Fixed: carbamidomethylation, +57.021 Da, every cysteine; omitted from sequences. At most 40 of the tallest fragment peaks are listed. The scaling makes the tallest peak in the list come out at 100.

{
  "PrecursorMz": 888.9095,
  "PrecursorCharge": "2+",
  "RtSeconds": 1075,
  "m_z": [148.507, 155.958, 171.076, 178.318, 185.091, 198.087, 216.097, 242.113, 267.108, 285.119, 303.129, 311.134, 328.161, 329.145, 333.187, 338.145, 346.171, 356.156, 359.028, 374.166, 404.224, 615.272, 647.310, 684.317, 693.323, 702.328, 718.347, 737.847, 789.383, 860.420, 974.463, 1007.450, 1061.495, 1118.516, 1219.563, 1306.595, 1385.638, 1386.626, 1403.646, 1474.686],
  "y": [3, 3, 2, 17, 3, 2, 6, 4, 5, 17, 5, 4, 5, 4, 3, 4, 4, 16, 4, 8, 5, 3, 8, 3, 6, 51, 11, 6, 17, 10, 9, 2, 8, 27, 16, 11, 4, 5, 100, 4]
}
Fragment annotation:
- 185.091: int(PS)
- 198.087: b(3)-H2O
- 216.097: b(3)
- 285.119: b(4)-H2O
- 303.129: b(4)
- 328.161: int(NAAA)
- 333.187: y(3)
- 346.171: a(5)
- 356.156: b(5)-H2O
- 374.166: b(5)
- 404.224: y(4)
- 647.310: y(6)
- 693.323: y(15)-H2O++
- 702.328: y(15)++
- 718.347: y(7)
- 737.847: y(16)++
- 789.383: y(8)
- 860.420: y(9)
- 974.463: y(10)
- 1061.495: y(11)
- 1118.516: y(12)
- 1219.563: y(13)
- 1306.595: y(14)
- 1385.638: y(15)-H2O
- 1386.626: y(15)-NH3
- 1403.646: y(15)
- 1474.686: y(16)
Putative peptide: SGASAPSTGSNAAANEASAR
Estimated confidence: confident
Also possible: n/a
PTMs: none | Share of listed intensity explained: 86% | Bond coverage: 14 of 19 | Order taken from the database: S1-A3, N15-E16, S18-R20

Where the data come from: Experimental condition: organism: Homo sapiens; method: Orbitrap Fusion Lumos, trypsin digest, EThcD. Peptides were generated by digestion with trypsin. The fragments were produced by HCD.